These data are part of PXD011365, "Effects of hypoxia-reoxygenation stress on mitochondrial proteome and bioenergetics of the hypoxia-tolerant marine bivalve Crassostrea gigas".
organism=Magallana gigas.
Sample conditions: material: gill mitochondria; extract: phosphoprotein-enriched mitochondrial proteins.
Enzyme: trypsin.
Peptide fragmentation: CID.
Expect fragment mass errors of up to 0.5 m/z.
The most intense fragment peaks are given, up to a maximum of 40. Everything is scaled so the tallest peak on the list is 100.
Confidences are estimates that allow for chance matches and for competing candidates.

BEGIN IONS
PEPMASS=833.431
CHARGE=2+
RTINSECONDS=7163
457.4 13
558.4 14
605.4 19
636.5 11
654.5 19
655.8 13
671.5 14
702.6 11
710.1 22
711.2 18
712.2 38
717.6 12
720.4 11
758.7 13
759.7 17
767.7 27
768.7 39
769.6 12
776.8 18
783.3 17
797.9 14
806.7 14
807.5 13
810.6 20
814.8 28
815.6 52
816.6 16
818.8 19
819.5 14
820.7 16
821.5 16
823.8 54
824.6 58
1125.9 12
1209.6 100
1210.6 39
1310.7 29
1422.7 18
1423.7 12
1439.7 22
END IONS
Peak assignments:
- 1209.6: y9
- 824.6: parent-H2O++
- 1210.6: y9 M+1
- 1310.7: y10
- 1439.7: y11
- 654.5: y5-NH3
- 605.4: y9++
- 1422.7: b11
- 671.5: y5
- 558.4: y4
- 457.4: b4
- 655.8: y10++
- 1423.7: b11 M+1
- 720.4: y11++
Peptide call: ILQ(deam)TPDYYLWQPK [confident]
Mods: deamidation on Q3
Chemical formula: C81H116N16O22
Monoisotopic mass: 1664.8450 Da
Matched intensity: 41%
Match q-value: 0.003
Neutral mass: 1664.847 Da
Order not shown by the fragments: P5-Y8, W10-Q11, P12-K13